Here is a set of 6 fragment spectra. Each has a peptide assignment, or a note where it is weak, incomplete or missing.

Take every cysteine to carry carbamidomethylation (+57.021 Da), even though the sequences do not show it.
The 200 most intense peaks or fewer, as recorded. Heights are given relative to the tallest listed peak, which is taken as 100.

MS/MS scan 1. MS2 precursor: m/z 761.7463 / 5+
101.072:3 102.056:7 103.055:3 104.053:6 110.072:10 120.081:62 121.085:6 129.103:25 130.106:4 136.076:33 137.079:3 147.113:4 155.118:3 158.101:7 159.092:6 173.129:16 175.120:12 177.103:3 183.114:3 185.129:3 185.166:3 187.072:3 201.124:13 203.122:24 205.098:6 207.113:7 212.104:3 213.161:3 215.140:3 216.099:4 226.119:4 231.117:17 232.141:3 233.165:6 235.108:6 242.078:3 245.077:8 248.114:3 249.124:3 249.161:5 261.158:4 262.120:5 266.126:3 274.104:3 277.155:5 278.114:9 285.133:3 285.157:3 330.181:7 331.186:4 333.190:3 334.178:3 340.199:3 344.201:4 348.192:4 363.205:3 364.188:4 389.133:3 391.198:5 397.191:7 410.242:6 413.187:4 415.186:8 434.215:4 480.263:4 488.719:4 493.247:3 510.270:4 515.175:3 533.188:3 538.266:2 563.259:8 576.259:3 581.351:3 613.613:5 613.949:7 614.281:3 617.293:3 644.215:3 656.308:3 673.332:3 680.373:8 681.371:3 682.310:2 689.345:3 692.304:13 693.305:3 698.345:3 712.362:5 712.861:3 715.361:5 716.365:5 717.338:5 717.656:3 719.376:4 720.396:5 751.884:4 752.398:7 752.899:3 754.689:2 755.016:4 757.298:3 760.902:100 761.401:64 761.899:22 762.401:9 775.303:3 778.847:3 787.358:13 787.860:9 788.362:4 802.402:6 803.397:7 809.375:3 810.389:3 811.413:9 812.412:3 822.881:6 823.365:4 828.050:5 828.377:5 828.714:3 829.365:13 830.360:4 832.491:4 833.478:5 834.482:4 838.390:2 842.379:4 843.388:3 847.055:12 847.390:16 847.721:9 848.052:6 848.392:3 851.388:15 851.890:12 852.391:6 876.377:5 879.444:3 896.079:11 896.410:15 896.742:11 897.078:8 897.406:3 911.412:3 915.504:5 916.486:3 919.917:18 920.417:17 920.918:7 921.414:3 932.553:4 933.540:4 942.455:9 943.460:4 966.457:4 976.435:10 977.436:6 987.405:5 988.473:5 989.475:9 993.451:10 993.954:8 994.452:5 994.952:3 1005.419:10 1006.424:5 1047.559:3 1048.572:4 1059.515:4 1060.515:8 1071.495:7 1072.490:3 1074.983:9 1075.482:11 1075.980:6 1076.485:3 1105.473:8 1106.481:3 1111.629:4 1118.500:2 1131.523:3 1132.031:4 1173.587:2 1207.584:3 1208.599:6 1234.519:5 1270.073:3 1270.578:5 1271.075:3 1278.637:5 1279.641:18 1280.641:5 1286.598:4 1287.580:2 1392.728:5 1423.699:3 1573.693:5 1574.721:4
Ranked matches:
  MVLSGEGSDEIFGGYLYFHGAPNKEEFHEECVR via the M+1 peak, 0.99
Mods: only the fixed ones
Chemical formula: C169H243N43O54S2
Monoisotopic mass: 3802.7032 Da
Bonds covered: 23 of 32
Protein match: asparagine synthase (glutamine-hydrolyzing) (NCU04303, Q1K728)
Residues: 374-406
Measured neutral mass: 3803.695 Da (M+1 peak)
Fragment ions: 175.120 -> y1, 434.215 -> y3, 563.259 -> y4, 692.304 -> y5, 829.365 -> y6, 415.186 -> y6++, 976.435 -> y7, 488.719 -> y7++, 1105.473 -> y8, 1234.519 -> y9, 1573.693 -> y12, 787.358 -> y12++, 822.881 -> y13++, 851.388 -> y14++, 919.917 -> y15++, 613.613 -> y15+++, 993.451 -> y16++, 1074.983 -> y17++, 1131.523 -> y18++, 754.689 -> y18+++, 828.050 -> y20+++, 1270.073 -> y21++, 847.055 -> y21+++, 896.079 -> y22+++, 231.117 -> b2, 344.201 -> b3, 617.293 -> b6, 876.377 -> b9, 1005.419 -> b10, 1118.500 -> b11, 778.847 -> y12-NH3++, 842.379 -> y14-H2O++, 911.412 -> y15-NH3++, 656.308 -> b7-H2O, 987.405 -> b10-H2O, 1071.495 -> b20-H2O++, 203.122 -> a2, 173.129 -> int LS-CO, 177.103 -> int FG-CO, 183.114 -> int LS-H2O, 185.166 -> int VL-CO, 187.072 -> int GE, 201.124 -> int LS, 205.098 -> int FG, 212.104 -> int PN, 213.161 -> int VL, 226.119 -> int GAP, 233.165 -> int IF-CO, 245.077 -> int DE, 249.161 -> int YL-CO, 261.158 -> int IF, 262.120 -> int FGG, 266.126 -> int HGA, 274.104 -> int SGE, 277.155 -> int YL, 278.114 -> int GGY, 285.133 -> int FH, 334.178 -> int GYL, 340.199 -> int PNK, 389.133 -> int EGSD, 391.198 -> int GGYL, 102.056 -> E immonium, 104.053 -> M immonium, 110.072 -> H immonium, 120.081 -> F immonium, 136.076 -> Y immonium, 121.085 -> F immonium isotope, 137.079 -> Y immonium isotope, 613.949 -> y15+++ isotope, 614.281 -> y15+++ 2nd isotope, 693.305 -> y5 isotope, 787.860 -> y12++ isotope, 788.362 -> y12++ 2nd isotope, 828.377 -> y20+++ isotope, 828.714 -> y20+++ 2nd isotope, 847.390 -> y21+++ isotope, 847.721 -> y21+++ 2nd isotope, 848.052 -> y21+++ 3rd isotope, 851.890 -> y14++ isotope, 852.391 -> y14++ 2nd isotope, 896.410 -> y22+++ isotope, 896.742 -> y22+++ 2nd isotope, 897.078 -> y22+++ 3rd isotope, 920.417 -> y15++ isotope, 920.918 -> y15++ 2nd isotope, 921.414 -> y15++ 3rd isotope, 977.436 -> y7 isotope, 993.954 -> y16++ isotope, 994.452 -> y16++ 2nd isotope, 994.952 -> y16++ 3rd isotope, 1006.424 -> b10 isotope, 1075.482 -> y17++ isotope, 1075.980 -> y17++ 2nd isotope, 1076.485 -> y17++ 3rd isotope, 1106.481 -> y8 isotope, 1132.031 -> y18++ isotope, 1270.578 -> y21++ isotope, 1271.075 -> y21++ 2nd isotope

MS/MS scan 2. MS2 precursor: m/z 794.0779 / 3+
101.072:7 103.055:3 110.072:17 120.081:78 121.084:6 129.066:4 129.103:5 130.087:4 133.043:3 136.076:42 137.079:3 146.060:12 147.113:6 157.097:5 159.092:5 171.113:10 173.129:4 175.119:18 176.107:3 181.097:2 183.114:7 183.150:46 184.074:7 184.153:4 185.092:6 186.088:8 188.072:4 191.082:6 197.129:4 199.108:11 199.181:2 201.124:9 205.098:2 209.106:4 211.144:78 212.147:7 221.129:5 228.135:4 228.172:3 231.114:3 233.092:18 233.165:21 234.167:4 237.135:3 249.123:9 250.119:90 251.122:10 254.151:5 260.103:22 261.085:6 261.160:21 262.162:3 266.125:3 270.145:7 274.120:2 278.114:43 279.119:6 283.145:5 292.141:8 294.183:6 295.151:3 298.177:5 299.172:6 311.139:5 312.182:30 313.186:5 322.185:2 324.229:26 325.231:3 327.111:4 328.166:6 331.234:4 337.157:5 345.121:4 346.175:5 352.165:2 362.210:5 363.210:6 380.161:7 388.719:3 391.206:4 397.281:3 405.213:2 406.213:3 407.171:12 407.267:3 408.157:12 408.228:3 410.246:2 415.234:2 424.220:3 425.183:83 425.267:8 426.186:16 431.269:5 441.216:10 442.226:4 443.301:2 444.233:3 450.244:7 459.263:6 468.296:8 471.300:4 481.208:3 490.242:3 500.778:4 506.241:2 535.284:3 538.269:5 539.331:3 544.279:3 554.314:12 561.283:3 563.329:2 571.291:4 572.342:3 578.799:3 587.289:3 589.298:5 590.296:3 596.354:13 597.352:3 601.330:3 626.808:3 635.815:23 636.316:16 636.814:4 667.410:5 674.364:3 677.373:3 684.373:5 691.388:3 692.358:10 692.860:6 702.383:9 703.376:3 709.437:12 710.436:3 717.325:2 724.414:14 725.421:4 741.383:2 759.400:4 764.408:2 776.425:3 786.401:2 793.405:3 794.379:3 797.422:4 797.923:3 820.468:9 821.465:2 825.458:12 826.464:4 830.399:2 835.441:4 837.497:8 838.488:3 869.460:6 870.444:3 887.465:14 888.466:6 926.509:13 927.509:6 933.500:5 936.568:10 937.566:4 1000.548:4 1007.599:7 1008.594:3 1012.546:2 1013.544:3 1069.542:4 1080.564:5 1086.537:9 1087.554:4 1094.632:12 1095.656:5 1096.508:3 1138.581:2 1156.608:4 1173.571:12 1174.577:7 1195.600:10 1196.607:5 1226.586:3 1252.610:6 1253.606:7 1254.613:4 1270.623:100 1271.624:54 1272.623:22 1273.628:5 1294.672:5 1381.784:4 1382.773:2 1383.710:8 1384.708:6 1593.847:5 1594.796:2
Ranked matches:
  NYFLFTPLLPSCTTGLIEHR via the M+1 peak, 0.99
Mods: only the fixed ones
Chemical formula: C110H167N27O30S
Monoisotopic mass: 2378.2093 Da
Bonds covered: 13 of 19
Protein match: NADH:ubiquinone reductase (non-electrogenic) (nde-2, Q7S2Y9)
Residues: 145-164
Measured neutral mass: 2379.212 Da (M+1 peak)
Fragment ions: 175.119 -> y1, 312.182 -> y2, 724.414 -> y6, 825.458 -> y7, 926.509 -> y8, 1086.537 -> y9, 1173.571 -> y10, 587.289 -> y10++, 1270.623 -> y11, 635.815 -> y11++, 1383.710 -> y12, 692.358 -> y12++, 1593.847 -> y14, 797.422 -> y14++, 278.114 -> b2, 425.183 -> b3, 538.269 -> b4, 295.151 -> y2-NH3, 1252.610 -> y11-H2O, 1253.606 -> y11-NH3, 626.808 -> y11-H2O++, 260.103 -> b2-H2O, 261.085 -> b2-NH3, 407.171 -> b3-H2O, 408.157 -> b3-NH3, 250.119 -> a2, 157.097 -> int PS-CO, 171.113 -> int GL, 181.097 -> int TP-H2O, 183.150 -> int PL-CO, 185.092 -> int PS, 199.108 -> int TP, 211.144 -> int PL, 221.129 -> int FT-CO, 231.114 -> int FT-H2O, 233.165 -> int FL-CO, 249.123 -> int FT, 261.160 -> int FL, 283.145 -> int YF-CO, 298.177 -> int LPS, 311.139 -> int YF, 324.229 -> int PLL, 327.111 -> int PSC-H2O, 328.166 -> int FTP-H2O, 345.121 -> int PSC, 346.175 -> int FTP, 362.210 -> int LFT, 408.228 -> int FLF, 459.263 -> int LFTP, 571.291 -> int YFLF, 110.072 -> H immonium, 120.081 -> F immonium, 133.043 -> C(cam) immonium, 136.076 -> Y immonium, 121.084 -> F immonium isotope, 137.079 -> Y immonium isotope, 184.153 -> int PL-CO isotope, 212.147 -> int PL isotope, 234.167 -> int FL-CO isotope, 251.122 -> a2 isotope, 262.162 -> int FL isotope, 279.119 -> b2 isotope, 313.186 -> y2 isotope, 325.231 -> int PLL isotope, 426.186 -> b3 isotope, 636.316 -> y11++ isotope, 636.814 -> y11++ 2nd isotope, 692.860 -> y12++ isotope, 725.421 -> y6 isotope, 797.923 -> y14++ isotope, 826.464 -> y7 isotope, 927.509 -> y8 isotope, 1174.577 -> y10 isotope, 1254.613 -> y11-NH3 isotope, 1271.624 -> y11 isotope, 1272.623 -> y11 2nd isotope, 1273.628 -> y11 3rd isotope, 1384.708 -> y12 isotope

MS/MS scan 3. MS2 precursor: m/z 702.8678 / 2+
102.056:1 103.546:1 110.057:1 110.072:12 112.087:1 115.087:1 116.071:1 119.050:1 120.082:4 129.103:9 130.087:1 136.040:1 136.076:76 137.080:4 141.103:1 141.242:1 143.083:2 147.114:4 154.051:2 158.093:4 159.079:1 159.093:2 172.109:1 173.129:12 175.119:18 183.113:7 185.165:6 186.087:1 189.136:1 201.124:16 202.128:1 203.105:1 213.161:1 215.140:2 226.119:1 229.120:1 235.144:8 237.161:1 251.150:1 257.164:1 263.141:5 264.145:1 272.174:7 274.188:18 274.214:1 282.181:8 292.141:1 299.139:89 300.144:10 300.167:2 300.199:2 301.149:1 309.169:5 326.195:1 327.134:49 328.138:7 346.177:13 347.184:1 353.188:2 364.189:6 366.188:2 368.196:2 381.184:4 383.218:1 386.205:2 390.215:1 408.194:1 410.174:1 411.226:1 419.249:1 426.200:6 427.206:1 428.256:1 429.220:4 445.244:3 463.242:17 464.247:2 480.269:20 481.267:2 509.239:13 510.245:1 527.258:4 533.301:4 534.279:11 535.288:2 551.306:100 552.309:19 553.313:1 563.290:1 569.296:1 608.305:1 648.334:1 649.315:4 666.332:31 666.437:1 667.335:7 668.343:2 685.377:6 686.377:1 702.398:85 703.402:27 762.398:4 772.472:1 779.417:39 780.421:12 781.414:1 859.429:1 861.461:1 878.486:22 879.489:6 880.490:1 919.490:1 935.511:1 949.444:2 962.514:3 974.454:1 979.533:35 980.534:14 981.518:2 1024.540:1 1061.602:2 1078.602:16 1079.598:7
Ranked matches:
  YYVTVIDAPGHR(+14.02), 0.80
  other, 0.20
Measured neutral mass: 1403.721 Da
Fragment ions: 189.136 -> y1, 326.195 -> y2, 383.218 -> y3, 480.269 -> y4, 551.306 -> y5, 666.332 -> y6, 779.417 -> y7, 390.215 -> y7++, 878.486 -> y8, 979.533 -> y9, 1078.602 -> y10, 327.134 -> b2, 426.200 -> b3, 527.258 -> b4, 172.109 -> y1-NH3, 309.169 -> y2-NH3, 366.188 -> y3-NH3, 463.242 -> y4-NH3, 534.279 -> y5-NH3, 762.398 -> y7-NH3, 861.461 -> y8-NH3, 962.514 -> y9-NH3, 408.194 -> b3-H2O, 509.239 -> b4-H2O, 608.305 -> b5-H2O, 299.139 -> a2, 173.129 -> int VT-CO, 183.113 -> int VT-H2O, 185.165 -> int VI-CO, 201.124 -> int VT, 213.161 -> int VI, 226.119 -> int APG, 229.120 -> int ID, 235.144 -> int YV-CO, 263.141 -> int YV, 292.141 -> int PGH, 346.177 -> int YVT-H2O, 364.189 -> int YVT, 110.072 -> H immonium, 136.076 -> Y immonium, 137.080 -> Y immonium isotope, 202.128 -> int VT isotope, 264.145 -> int YV isotope, 300.144 -> a2 isotope, 301.149 -> a2 2nd isotope, 328.138 -> b2 isotope, 347.184 -> int YVT-H2O isotope, 427.206 -> b3 isotope, 464.247 -> y4-NH3 isotope, 510.245 -> b4-H2O isotope, 552.309 -> y5 isotope, 553.313 -> y5 2nd isotope, 667.335 -> y6 isotope, 668.343 -> y6 2nd isotope, 780.421 -> y7 isotope, 879.489 -> y8 isotope, 880.490 -> y8 2nd isotope, 980.534 -> y9 isotope, 1079.598 -> y10 isotope

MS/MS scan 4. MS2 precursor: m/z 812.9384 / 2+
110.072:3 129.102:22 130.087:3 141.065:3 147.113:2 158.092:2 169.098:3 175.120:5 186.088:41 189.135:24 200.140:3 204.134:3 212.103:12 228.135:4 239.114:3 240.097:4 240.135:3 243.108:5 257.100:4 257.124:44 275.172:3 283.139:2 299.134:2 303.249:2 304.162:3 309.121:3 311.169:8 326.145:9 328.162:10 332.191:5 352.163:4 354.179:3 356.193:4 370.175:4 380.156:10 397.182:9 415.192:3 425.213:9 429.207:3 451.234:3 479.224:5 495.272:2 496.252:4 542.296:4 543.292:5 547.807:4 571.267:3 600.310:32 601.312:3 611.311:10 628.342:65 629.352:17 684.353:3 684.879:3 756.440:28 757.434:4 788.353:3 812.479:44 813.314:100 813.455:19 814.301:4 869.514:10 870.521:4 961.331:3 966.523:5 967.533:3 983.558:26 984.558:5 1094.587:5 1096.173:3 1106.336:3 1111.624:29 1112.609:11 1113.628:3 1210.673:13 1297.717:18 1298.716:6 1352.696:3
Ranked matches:
  ANAASVQNIKPQVD(+14.02)R, 0.55
  ANAASVQNIKPQVDR(+14.02), 0.35
Same sequence; the site is what is uncertain.
Protein match: Adenosylhomocysteinase (cys-18, V5INR2)
Residues: 316-330
Measured neutral mass: 1623.862 Da
Fragment ions for the leading candidate: 175.120 -> y1, 304.162 -> y2, 628.342 -> y5, 756.440 -> y6, 869.514 -> y7, 983.558 -> y8, 1111.624 -> y9, 1210.673 -> y10, 1297.717 -> y11, 684.879 -> y12++, 186.088 -> b2, 257.124 -> b3, 328.162 -> b4, 415.192 -> b5, 1094.587 -> b11, 547.807 -> b11++, 611.311 -> y5-NH3, 966.523 -> y8-NH3, 239.114 -> b3-H2O, 240.097 -> b3-NH3, 397.182 -> b5-H2O, 496.252 -> b6-H2O, 158.092 -> a2, 200.140 -> int VQ-CO, 228.135 -> int VQ, 243.108 -> int QN, 356.193 -> int QNI, 429.207 -> int SVQN, 870.521 -> y7 isotope, 967.533 -> y8-NH3 isotope, 984.558 -> y8 isotope, 1298.716 -> y11 isotope

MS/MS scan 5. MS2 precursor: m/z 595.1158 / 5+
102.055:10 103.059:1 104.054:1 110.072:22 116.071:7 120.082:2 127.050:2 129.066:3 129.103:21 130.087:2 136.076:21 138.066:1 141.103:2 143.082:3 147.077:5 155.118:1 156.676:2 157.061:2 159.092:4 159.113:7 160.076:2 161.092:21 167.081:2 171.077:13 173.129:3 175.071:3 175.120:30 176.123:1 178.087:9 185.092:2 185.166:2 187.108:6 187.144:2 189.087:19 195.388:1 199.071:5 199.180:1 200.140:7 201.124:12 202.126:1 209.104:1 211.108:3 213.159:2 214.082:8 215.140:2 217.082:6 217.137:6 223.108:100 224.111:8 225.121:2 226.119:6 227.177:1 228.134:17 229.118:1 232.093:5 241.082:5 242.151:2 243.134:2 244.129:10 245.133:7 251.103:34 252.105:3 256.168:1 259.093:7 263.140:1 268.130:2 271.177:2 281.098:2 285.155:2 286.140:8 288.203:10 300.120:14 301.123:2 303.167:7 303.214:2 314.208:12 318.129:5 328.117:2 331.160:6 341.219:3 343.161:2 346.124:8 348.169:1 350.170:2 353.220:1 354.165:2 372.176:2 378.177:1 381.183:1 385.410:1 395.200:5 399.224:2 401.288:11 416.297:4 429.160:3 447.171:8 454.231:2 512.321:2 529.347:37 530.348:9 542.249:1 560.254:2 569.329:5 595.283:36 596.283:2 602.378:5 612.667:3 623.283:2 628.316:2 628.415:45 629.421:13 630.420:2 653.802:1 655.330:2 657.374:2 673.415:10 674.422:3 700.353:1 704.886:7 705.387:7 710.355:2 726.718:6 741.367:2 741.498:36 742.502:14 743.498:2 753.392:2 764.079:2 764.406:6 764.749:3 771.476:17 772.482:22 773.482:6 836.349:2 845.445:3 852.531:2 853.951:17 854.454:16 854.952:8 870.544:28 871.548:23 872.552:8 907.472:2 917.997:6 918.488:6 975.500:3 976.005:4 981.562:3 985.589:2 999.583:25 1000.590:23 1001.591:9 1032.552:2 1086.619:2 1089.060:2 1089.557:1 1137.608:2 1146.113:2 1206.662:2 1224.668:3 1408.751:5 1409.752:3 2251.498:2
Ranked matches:
  SYVSSGVINLDKPSNPSSHEVVAWIKR via the M+2 peak, 0.80
  SYVSSGVIN(+0.98)LDKPSNPSSHEVVAWIKR via the M+1 peak, 0.20
A deamidated peptide is hard to tell from a heavier isotope of the unmodified one.
Protein match: H/ACA ribonucleoprotein complex subunit CBF5 (NCU01290, Q1K6T3)
Residues: 56-82
Measured neutral mass: 2970.543 Da (M+2 peak)
Fragment ions for the leading candidate: 175.120 -> y1, 303.214 -> y2, 416.297 -> y3, 602.378 -> y4, 673.415 -> y5, 772.482 -> y6, 569.329 -> y9++, 1224.668 -> y10, 1408.751 -> y12, 704.886 -> y12++, 853.951 -> y15++, 917.997 -> y16++, 975.500 -> y17++, 1089.060 -> y19++, 764.079 -> y20+++, 251.103 -> b2, 350.170 -> b3, 200.140 -> y3-NH3++, 1206.662 -> y10-H2O, 753.392 -> y13-NH3++, 845.445 -> y15-NH3++, 223.108 -> a2, 214.082 -> int SSG-H2O, 226.119 -> int SGV-H2O, 232.093 -> int SSG, 244.129 -> int SGV, 331.160 -> int VSSG, 341.219 -> int INL, 343.161 -> int NLD, 399.224 -> int EVVA, 102.055 -> E immonium, 110.072 -> H immonium, 136.076 -> Y immonium, 159.092 -> W immonium, 103.059 -> E immonium isotope, 176.123 -> y1 isotope, 224.111 -> a2 isotope, 252.105 -> b2 isotope, 674.422 -> y5 isotope, 705.387 -> y12++ isotope, 773.482 -> y6 isotope, 854.454 -> y15++ isotope, 854.952 -> y15++ 2nd isotope, 976.005 -> y17++ isotope, 1089.557 -> y19++ isotope, 1409.752 -> y12 isotope

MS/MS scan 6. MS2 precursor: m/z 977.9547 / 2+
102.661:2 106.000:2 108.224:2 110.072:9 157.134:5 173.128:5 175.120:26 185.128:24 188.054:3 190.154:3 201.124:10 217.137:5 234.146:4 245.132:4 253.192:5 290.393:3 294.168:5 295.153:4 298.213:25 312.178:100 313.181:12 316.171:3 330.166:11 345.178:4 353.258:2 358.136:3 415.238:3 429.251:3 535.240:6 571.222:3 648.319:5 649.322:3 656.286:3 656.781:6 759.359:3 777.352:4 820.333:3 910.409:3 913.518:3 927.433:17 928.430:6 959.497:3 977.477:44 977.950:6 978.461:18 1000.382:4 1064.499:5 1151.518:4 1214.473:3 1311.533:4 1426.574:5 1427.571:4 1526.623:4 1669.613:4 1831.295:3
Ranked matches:
  LAIMVDCSHGNSNKDHR via the M+1 peak, 0.99
Mods: only the fixed ones
Chemical formula: C78H128N28O27S2
Monoisotopic mass: 1952.8945 Da
Bonds covered: 10 of 16
Protein match: Phospho-2-dehydro-3-deoxyheptonate aldolase (aro-6, Q7S715)
Residues: 267-283
Measured neutral mass: 1953.895 Da (M+1 peak)
Fragment ions: 175.120 -> y1, 312.178 -> y2, 927.433 -> y8, 1064.499 -> y9, 1151.518 -> y10, 656.286 -> y11++, 1426.574 -> y12, 185.128 -> b2, 298.213 -> b3, 429.251 -> b4, 294.168 -> y2-H2O, 295.153 -> y2-NH3, 910.409 -> y8-NH3, 820.333 -> y14-NH3++, 157.134 -> a2, 217.137 -> int IM-CO, 245.132 -> int IM, 316.171 -> int AIM, 415.238 -> int AIMV, 110.072 -> H immonium, 313.181 -> y2 isotope, 928.430 -> y8 isotope, 1427.571 -> y12 isotope

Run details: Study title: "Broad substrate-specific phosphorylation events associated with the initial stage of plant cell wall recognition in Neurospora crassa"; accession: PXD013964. Origin (species): Neurospora crassa. Sample conditions: strain: FGSC 2489; genotype: wild type; medium: Vogel's salts, pre-grown on 2% sucrose; treatment: D-galacturonic acid + L-rhamnose; dose: 1 mM each; time: 2 minute. The proteins were cleaved with trypsin. Data were collected on Q Exactive.